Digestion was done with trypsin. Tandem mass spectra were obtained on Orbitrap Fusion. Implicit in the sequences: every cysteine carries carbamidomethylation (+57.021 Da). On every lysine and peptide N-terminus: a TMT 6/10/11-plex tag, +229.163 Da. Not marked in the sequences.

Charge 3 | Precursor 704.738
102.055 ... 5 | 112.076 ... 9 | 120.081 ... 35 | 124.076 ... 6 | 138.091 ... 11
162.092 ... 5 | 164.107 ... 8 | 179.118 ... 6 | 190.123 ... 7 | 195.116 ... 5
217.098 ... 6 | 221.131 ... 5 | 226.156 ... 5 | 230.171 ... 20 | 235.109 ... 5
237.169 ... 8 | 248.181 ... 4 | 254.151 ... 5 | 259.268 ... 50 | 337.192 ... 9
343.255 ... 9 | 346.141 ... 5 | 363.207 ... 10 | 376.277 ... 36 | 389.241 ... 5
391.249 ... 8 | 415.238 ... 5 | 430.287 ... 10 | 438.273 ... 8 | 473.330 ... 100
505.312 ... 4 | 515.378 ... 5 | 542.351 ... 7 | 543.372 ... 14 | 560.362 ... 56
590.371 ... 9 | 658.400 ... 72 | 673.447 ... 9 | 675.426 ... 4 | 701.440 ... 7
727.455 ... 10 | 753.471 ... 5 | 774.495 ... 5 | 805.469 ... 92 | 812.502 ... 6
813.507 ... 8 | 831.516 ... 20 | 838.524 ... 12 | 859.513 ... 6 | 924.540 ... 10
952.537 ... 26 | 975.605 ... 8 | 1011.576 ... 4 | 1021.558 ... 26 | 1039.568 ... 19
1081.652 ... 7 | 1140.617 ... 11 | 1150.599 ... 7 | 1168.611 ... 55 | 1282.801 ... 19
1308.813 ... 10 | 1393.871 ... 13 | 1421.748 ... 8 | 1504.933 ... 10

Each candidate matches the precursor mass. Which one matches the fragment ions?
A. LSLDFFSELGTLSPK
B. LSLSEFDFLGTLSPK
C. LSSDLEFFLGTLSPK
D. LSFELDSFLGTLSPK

A fits best.

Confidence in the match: high, 99%
Fragment matches: {"473.330": "y(2)", "805.469": "b(5)", "658.400": "b(4)", "560.362": "y(3)", "1168.611": "b(8)", "376.277": "y(1)", "120.081": "immonium F", "952.537": "b(6)", "1021.558": "b(7)-H2O", "831.516": "y(6)", "230.171": "tag ion", "1039.568": "b(7)", "543.372": "b(3)", "1140.617": "a(8)", "924.540": "a(6)", "430.287": "b(2)", "673.447": "y(4)", "343.255": "b(1)", "237.169": "y(2) 2+", "1421.748": "b(11)-H2O", "813.507": "y(6)-H2O", "1150.599": "b(8)-H2O", "542.351": "y(3)-H2O", "217.098": "FS-H2O internal", "235.109": "FS internal", "102.055": "immonium E", "515.378": "a(3)", "774.495": "y(5)", "1011.576": "a(7)"}